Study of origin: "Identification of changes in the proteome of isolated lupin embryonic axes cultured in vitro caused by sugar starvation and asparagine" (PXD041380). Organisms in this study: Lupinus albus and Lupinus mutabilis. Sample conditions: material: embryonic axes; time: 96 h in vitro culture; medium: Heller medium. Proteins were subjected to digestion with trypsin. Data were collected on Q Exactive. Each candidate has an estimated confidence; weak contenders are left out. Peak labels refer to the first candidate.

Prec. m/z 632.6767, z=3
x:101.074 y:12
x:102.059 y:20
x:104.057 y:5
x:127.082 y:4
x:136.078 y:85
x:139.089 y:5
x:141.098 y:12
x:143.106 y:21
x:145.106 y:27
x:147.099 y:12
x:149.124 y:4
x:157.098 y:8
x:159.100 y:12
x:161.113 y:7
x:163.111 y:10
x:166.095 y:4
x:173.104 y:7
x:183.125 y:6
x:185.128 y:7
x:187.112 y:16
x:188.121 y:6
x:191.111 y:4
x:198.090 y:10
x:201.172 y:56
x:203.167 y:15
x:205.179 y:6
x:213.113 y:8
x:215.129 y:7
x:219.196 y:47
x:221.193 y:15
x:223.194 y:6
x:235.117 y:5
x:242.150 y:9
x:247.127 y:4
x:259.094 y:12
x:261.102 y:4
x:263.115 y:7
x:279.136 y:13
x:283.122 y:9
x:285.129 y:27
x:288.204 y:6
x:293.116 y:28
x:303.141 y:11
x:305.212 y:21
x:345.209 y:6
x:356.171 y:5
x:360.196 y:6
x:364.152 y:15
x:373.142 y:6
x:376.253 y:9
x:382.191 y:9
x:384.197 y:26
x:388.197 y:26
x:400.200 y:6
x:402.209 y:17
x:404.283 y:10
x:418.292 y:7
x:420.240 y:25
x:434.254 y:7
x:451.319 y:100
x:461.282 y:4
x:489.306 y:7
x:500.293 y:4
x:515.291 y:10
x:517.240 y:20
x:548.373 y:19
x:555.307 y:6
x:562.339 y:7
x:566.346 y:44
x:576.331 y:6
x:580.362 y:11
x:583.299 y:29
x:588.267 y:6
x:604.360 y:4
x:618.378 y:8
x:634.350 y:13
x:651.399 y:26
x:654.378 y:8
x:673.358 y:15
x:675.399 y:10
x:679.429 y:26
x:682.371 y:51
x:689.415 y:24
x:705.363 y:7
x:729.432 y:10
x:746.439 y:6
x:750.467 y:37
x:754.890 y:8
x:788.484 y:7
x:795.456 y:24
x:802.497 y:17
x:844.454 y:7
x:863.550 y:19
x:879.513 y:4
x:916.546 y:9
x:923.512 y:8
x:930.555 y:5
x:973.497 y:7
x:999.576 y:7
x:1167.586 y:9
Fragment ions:
ion	m/z
y1	451.319
imm. Y	136.078
b3	682.371
b2	583.299
b1	420.240
b4	795.456
whole tag	305.212
y3	729.432
b7	1167.586
a3	654.378
b5	923.512
y4	844.454
y5	973.497
a2	555.307
Candidate peptides:
1. (itraq8)-DYVIQEDFMK(itraq8) (90%)
Mods: an iTRAQ 8-plex tag on the N-terminus and an iTRAQ 8-plex tag on K10
Chemical formula: C72[13C]14H134N18[15N]2O25S
Calculated mass: 1894.9960 Da
Precursor error: +6.5 ppm
Backbone bonds with an ion: 8 of 9
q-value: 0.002
Order not shown by the fragments: F8-M9